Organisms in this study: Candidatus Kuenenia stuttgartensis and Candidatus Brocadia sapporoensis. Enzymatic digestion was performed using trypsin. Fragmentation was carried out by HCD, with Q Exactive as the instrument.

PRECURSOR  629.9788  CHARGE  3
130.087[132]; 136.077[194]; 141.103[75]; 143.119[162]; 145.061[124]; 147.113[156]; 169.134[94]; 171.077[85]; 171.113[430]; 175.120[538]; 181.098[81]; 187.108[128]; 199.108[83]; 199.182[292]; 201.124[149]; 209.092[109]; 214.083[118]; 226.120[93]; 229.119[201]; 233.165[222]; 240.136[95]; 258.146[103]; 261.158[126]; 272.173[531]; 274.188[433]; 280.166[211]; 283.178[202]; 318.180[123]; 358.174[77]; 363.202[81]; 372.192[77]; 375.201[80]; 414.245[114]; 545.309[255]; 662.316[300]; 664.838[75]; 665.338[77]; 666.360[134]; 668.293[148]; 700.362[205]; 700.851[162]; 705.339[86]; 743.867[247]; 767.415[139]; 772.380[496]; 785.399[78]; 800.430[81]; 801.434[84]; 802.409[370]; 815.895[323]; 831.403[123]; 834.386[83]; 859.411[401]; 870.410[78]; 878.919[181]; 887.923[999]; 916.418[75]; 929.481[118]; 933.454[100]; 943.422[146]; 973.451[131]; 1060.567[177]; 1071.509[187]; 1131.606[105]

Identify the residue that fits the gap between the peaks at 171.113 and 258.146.
With a residue mass of 87.032, serine (S) matches the gap of 87.033.

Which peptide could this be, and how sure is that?
- IGSSGSATRGPDQEGLAER 0.99

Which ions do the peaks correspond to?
[(143.119, "a2+"), (145.061, "internal GS"), (171.113, "b2+"), (175.120, "y1+"), (240.136, "b3-H2O+"), (258.146, "b3+"), (358.174, "y3-NH3+"), (375.201, "y3+"), (545.309, "y5+"), (664.838, "y12++"), (665.338, "y12++ M+1"), (743.867, "y14++"), (772.380, "y15++"), (802.409, "y7+"), (815.895, "y16++"), (859.411, "y17++"), (878.919, "y18-H2O++"), (887.923, "y18++"), (1071.509, "y10+")]

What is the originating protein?
Hypothetical (Diheme) protein (KsCSTR_07890, Q1PZE6, Kuenenia stuttgartiensis), residues 62 to 80.